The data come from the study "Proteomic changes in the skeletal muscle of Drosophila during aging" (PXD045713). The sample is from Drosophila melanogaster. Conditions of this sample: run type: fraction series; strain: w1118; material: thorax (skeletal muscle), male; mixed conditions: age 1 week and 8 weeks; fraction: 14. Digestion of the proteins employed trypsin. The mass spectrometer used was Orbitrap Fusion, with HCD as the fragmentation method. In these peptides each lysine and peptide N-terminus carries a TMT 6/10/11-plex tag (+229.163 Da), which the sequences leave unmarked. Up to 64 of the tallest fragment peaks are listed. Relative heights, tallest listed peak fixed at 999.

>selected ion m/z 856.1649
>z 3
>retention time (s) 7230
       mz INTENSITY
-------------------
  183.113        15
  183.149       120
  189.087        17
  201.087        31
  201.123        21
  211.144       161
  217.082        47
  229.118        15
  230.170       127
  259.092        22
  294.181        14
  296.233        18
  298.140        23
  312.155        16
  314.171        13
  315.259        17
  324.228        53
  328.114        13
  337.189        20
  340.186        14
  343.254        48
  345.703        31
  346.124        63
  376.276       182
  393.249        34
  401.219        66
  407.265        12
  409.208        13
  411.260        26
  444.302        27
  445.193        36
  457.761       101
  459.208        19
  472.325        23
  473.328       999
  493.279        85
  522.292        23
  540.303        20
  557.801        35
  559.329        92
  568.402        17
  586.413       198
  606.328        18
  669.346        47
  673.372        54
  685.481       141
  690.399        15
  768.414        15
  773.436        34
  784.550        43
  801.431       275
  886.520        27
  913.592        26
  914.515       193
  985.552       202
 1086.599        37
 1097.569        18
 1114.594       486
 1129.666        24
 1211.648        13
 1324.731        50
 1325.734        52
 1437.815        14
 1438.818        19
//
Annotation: 376.276: y1, 473.328: y2, 586.413: y3, 685.481: y4, 784.550: y5, 913.592: y6, 1129.666: y8, 343.254: b1, 444.302: b2, 559.329: b3, 673.372: b4, 801.431: b5, 914.515: b6, 985.552: b7, 1114.594: b8, 1211.648: b9, 1324.731: b10, 1437.815: b11, 568.402: y3-H2O, 1097.569: b8-NH3, 315.259: a1, 773.436: a5, 886.520: a6, 1086.599: a8, 183.113: int. IS-H2O, 183.149: int. PL-CO, 189.087: int. TD-CO, 201.087: int. AE, 201.123: int. IS, 211.144: int. PL, 217.082: int. TD, 229.118: int. EV, 259.092: int. EE, 298.140: int. AEP, 314.171: int. LAE, 324.228: int. PLI, 328.114: int. SEE-H2O, 340.186: int. EPL, 346.124: int. SEE, 411.260: int. PLIS, 445.193: int. SEEV, 459.208: int. ISEE, 540.303: int. PLISE, 669.346: int. PLISEE, 230.170: cleaved tag, 1325.734: b10 iso1, 1438.818: b11 iso1
Proposed peptide: ITDNQLAEPLISEEVVLPK
Conf.: 99%
PTMs: only the fixed ones | Formula: C110[13C]8H198N24[15N]2O36 | Calculated monoisotopic mass: 2565.4671 Da | Backbone bonds with an ion: 17 of 18 | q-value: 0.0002 | Source protein: Protein lap4 (scrib, Q7KRY7) | Measured neutral mass: 2565.473 Da | Stretches of unproven order: S12-E13